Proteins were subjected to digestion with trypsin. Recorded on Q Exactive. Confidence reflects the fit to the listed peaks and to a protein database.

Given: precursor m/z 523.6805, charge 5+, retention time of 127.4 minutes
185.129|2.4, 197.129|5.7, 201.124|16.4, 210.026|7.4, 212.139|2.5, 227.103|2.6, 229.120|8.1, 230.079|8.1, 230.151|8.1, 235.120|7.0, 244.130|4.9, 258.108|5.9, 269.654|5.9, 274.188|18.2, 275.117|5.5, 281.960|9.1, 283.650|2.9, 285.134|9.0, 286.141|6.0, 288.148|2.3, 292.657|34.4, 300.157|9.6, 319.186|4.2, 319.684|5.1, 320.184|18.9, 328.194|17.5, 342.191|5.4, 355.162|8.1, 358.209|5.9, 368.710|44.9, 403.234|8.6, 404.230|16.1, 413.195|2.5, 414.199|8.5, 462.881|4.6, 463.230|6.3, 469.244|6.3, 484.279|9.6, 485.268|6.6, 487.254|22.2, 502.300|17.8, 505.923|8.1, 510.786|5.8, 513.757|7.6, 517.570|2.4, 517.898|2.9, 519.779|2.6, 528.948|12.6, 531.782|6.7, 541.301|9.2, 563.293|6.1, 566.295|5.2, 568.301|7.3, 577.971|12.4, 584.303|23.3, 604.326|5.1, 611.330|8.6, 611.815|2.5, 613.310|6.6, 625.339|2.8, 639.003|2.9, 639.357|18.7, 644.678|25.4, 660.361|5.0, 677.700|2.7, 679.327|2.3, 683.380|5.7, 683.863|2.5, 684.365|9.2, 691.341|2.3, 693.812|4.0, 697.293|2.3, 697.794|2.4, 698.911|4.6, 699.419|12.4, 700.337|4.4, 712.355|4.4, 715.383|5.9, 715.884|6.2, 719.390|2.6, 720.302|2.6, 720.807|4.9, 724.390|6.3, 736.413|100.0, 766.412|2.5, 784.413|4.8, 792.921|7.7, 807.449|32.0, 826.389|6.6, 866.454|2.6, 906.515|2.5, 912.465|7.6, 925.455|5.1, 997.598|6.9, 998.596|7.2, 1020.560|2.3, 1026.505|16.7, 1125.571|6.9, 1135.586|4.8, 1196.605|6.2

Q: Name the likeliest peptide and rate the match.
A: TKQEPVTVFHQALDNVAPHVEVR, 99%

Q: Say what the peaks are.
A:
185.129 int. AL
197.129 int. PV
201.124 int. VT
212.139 b2-H2O
227.103 int. EP
229.120 int. LD
230.079 int. DN
230.151 b2
235.120 int. PH
244.130 b4^2
258.108 int. QE
274.188 y2
283.650 b5-H2O^2
285.134 int. FH
292.657 b5^2
300.157 int. ALD
320.184 y5^2
342.191 b6^2
355.162 int. QEP
358.209 b3
368.710 y6^2
403.234 y3
404.230 y7^2
413.195 int. FHQ
414.199 int. ALDN
463.230 int. PHVE
469.244 b4-H2O
485.268 y4-NH3
487.254 b4
502.300 y4
510.786 y9^2
528.948 y14^3
566.295 b5-H2O
568.301 y10^2
577.971 y15^3
584.303 b5
639.357 y5
644.678 y17^3
660.361 y12^2
677.700 y18^3
683.380 b6
683.863 b12^2
715.383 y13-H2O^2
715.884 y13-NH3^2
719.390 y6-NH3
724.390 y13^2
736.413 y6
766.412 b7-H2O
792.921 y14^2
807.449 y7
866.454 y15^2
906.515 y8
1020.560 y9
1135.586 y10